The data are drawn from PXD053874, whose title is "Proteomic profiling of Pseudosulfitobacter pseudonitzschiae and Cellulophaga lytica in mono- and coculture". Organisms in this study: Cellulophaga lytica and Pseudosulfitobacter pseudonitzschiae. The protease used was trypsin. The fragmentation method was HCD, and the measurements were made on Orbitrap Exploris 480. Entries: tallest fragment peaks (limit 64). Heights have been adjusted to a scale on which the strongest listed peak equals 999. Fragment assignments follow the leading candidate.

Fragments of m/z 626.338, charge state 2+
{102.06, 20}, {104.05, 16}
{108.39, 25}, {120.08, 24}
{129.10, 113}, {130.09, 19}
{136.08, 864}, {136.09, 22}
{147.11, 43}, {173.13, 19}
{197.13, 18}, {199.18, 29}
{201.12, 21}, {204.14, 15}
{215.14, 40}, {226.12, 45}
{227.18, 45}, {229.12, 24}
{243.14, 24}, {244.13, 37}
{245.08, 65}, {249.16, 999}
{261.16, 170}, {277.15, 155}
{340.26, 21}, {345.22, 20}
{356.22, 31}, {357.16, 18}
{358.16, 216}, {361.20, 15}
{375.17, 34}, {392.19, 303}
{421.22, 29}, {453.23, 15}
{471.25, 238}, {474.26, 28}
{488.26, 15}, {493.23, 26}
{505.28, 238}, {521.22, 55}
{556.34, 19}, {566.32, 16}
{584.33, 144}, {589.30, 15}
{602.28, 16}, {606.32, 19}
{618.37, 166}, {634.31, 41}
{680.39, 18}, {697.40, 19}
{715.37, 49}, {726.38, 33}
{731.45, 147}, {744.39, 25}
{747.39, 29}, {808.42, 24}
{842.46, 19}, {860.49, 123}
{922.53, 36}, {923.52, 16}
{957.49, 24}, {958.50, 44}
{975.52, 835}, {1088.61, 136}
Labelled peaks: 147.11 [y1 +K]; 261.16 [y2 +N]; 392.19 [y3 +M]; 505.28 [y4 +L]; 618.37 [y5 +L]; 731.45 [y6 +L]; 975.52 [y8 +DE]; 488.26 [y8^2]; 1088.61 [y9 +I]; 277.15 [b2 +YI]; 521.22 [b4 +DE]; 634.31 [b5 +L]; 747.39 [b6 +L]; 860.49 [b7 +L]; 129.10 [y1-H2O]; 130.09 [y1-NH3]; 244.13 [y2-NH3]; 375.17 [y3-NH3]; 958.50 [y8-NH3]; 842.46 [b7-H2O]; 249.16 [a2]; 493.23 [a4]; 606.32 [a5]; 199.18 [internal-LL-CO]; 201.12 [internal-ID-CO]; 215.14 [internal-EL-CO]; 227.18 [internal-LL]; 229.12 [internal-ID]; 243.14 [internal-EL]; 245.08 [internal-DE]; 340.26 [internal-LLL]; 356.22 [internal-ELL]; 358.16 [internal-IDE]; 471.25 [internal-IDEL]; 102.06 [Imm-E]; 104.05 [Imm-M]; 136.08 [Imm-Y]
What it could be: {"YIDELLLMNK": 0.99}
Bond coverage: 8 of 9 | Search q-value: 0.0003 | Protein: GH3 auxin-responsive promoter (Celly_1934, F0RD56) | Residues: 495-504 | Observed mass: 1250.661 Da | Cleavage: one end was not made by the enzyme | Residues the ladder does not order: D3-E4